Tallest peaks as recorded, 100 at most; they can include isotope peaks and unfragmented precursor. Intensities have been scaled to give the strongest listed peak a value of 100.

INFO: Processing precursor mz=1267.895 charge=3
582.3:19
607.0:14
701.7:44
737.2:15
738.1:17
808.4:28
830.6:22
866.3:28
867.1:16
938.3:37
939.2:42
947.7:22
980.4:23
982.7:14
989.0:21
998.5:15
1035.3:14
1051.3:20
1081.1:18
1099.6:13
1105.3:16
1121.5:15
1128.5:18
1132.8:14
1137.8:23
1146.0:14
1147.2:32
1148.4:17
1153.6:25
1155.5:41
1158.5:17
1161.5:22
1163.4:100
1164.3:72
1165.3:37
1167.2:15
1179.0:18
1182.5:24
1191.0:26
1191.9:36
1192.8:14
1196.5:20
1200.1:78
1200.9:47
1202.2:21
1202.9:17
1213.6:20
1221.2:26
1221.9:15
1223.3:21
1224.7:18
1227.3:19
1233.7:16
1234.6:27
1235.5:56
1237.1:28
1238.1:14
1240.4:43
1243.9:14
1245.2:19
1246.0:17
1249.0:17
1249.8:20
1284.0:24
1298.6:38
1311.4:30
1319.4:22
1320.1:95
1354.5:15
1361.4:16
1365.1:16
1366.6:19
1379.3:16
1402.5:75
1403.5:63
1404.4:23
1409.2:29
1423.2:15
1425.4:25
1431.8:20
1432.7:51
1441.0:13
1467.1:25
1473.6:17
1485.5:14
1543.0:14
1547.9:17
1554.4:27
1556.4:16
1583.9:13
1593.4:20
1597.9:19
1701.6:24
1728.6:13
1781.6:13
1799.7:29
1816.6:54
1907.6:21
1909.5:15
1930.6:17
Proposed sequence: DASSYLMMEHVSGALSDLSFGEAPAAPQPSM(+15.99)SSEER isolated at M+1
Certainty: 0.85
Alternatives: something else 0.15
Chemical formula: C159H246N42O60S3
Calculated monoisotopic mass: 3799.6652 Da
Intensity explained: 30%
Bond coverage: 8 of 35
Order not shown by the fragments: D1-A14, L15-L18, S19-E22, P24-A25, P27-Q28, P29-M31, S32-R36
Annotation:
| m/z | ion |
|---|---|
| 1163.4 | y10 |
| 1200.1 | b23^2 |
| 1402.5 | y13 |
| 1164.3 | y10 iso1 |
| 1403.5 | y13 iso1 |
| 701.7 | y13^2 |
| 1155.5 | b22-18^2 |
| 938.3 | y8 |
| 1234.6 | y11 |
| 1284.0 | b25^2 |
| 947.7 | y18^2 |
| 1319.4 | b26^2 |
| 1161.5 | y22^2 |
| 1907.6 | b18 |
| 989.0 | b19-18^2 |
| 1597.9 | b31^2 |
| 582.3 | y10^2 |
| 1473.6 | y14 |
| 737.2 | y14^2 or y6-17 |
| 1423.2 | b28-18^2 |
| 607.0 | y5 |

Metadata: enzyme=trypsin. Spectra were acquired by CID fragmentation. Fragment masses are of low resolution, good to about 0.5 m/z.